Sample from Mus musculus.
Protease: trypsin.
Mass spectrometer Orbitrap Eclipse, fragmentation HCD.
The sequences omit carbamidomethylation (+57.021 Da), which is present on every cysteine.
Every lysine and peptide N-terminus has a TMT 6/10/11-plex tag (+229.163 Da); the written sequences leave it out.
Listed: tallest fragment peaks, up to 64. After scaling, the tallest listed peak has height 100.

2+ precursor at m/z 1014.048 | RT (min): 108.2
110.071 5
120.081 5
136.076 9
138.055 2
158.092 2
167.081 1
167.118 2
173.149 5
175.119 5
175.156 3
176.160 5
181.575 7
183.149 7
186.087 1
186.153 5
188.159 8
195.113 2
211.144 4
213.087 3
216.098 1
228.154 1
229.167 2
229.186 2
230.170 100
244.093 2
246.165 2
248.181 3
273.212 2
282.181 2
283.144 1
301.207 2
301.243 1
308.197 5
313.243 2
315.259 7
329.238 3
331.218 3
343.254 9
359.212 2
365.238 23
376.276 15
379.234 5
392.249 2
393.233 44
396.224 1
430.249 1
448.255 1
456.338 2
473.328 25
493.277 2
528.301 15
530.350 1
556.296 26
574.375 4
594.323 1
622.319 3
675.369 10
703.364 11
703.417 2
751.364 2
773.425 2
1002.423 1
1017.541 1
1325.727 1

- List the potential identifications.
  1. YYFPPIANEETPK - very high, 99%

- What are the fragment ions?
  y1 (376.276); y2 (473.328); y3 (574.375); y4 (703.417); y7 (1017.541); b1 (393.233); b2 (556.296); b3 (703.364); a1 (365.238); a2 (528.301); a3 (675.369); AN-CO internal (158.092); PP-CO internal (167.118); PI-CO internal (183.149); AN internal (186.087); PP internal (195.113); PI internal (211.144); NE-CO internal (216.098); NE internal (244.093); PIA internal (282.181); PPI internal (308.197); PPIA internal (379.234); PIAN internal (396.224); PPIAN internal (493.277); PPIANE internal (622.319); Imm-F (120.081); Imm-Y (136.076); intact tag (230.170)

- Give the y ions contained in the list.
  y1, y2, y3, y4 and y7.

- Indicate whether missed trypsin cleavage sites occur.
  Zero.